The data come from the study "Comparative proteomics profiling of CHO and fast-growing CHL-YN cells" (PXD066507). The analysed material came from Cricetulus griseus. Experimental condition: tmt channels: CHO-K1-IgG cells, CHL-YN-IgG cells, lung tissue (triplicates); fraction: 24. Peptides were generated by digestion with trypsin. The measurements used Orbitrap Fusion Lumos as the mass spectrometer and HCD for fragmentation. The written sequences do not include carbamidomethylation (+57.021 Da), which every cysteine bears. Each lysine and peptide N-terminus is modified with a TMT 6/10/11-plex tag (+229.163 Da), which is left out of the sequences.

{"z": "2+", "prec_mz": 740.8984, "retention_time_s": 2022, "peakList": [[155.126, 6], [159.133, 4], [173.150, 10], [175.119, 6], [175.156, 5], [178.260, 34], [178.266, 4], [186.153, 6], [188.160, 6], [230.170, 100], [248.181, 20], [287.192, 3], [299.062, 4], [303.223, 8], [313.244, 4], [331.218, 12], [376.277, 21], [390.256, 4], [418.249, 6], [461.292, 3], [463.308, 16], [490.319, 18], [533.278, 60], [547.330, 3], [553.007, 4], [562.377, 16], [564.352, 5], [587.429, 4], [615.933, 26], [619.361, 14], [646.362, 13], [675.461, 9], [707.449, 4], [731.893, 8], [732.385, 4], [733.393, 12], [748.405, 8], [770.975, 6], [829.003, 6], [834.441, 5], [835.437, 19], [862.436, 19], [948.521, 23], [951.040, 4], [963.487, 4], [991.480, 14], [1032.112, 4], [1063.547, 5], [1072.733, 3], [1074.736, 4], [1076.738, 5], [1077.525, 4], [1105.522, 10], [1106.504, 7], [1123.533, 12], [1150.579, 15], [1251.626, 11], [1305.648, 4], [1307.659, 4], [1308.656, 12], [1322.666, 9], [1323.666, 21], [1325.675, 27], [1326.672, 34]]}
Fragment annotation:
y1 +K	376.277
y2 +N	490.319
y3 +E	619.361
y4 +E	748.405
y5 +S	835.437
y6 +L	948.521
y7 +D	1063.547
y8 +S	1150.579
b1 +T	331.218
b2 +S	418.249
b3 +D	533.278
b4 +L	646.362
b5 +S	733.393
b6 +E	862.436
b7 +E	991.480
b8 +N	1105.522
a1	303.223
a2	390.256
a6	834.441
a7	963.487
a8	1077.525
precursor-H2O^2	731.893
precursor-NH3^2	732.385
whole tag	230.170
Top candidate: TSDLSEENK
Est. probability: 99%
PTMs: only the fixed ones
Calculated mass: 1479.7822 Da
Precursor mass error: -0.0 ppm
Matched intensity: 52%
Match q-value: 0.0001
Stretches of unproven order: none